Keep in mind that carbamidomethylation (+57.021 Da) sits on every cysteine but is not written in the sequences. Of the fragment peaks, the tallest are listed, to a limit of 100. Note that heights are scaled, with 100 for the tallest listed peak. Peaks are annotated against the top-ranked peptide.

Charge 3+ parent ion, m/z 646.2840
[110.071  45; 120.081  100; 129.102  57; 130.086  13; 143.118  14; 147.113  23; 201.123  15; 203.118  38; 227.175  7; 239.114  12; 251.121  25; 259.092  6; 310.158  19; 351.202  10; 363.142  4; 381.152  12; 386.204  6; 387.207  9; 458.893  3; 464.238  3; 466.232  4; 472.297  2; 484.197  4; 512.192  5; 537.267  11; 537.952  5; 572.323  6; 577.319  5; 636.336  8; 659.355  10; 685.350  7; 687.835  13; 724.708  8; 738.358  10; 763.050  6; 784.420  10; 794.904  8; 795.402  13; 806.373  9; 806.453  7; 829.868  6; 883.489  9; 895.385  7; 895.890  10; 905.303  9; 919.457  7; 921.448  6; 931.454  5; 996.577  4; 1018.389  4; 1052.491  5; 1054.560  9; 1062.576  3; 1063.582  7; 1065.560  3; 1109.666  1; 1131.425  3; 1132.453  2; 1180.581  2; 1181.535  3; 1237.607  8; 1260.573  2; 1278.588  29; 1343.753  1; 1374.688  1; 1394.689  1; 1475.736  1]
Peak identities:
  147.113 y1
  572.323 y3
  659.355 y4
  921.448 y6
  1052.491 y7
  1181.535 y8
  1278.588 y9
  829.868 y12 2+
  895.385 y13 2+
  1131.425 b9
  129.102 y1-H2O
  130.086 y1-NH3
  201.123 y2-NH3
  1260.573 y9-H2O
  251.121 a2
  381.152 internal DQH
  512.192 internal MDQH
  110.071 Imm-H
  120.081 Imm-F
  895.890 y13 2+ iso1
Best match: FMDQHPEMDFSK[+226.0776]AK
Conf.: strong
Other candidates: n/a
Molecular formula: C85H125N21O25S3
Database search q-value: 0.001
Protein match: Nuclear migration protein nudC (NUDC, Q9Y266)
Precursor neutral mass: 1935.830 Da

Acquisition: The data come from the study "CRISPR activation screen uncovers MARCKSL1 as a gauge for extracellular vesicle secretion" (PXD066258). Sample origin: Homo sapiens. The study asks how cells balance plasma membrane budding and late endosome fusion in extracellular vesicle release, following up a CRISPRa screen that identified MARCKSL1 as a regulator of CD63 surface display. These runs are gel bands from TurboID proximity biotinylation pull-downs used to find MARCKSL1 interaction partners in human cells. Proteins were cut into peptides with trypsin. The fragmentation method was HCD.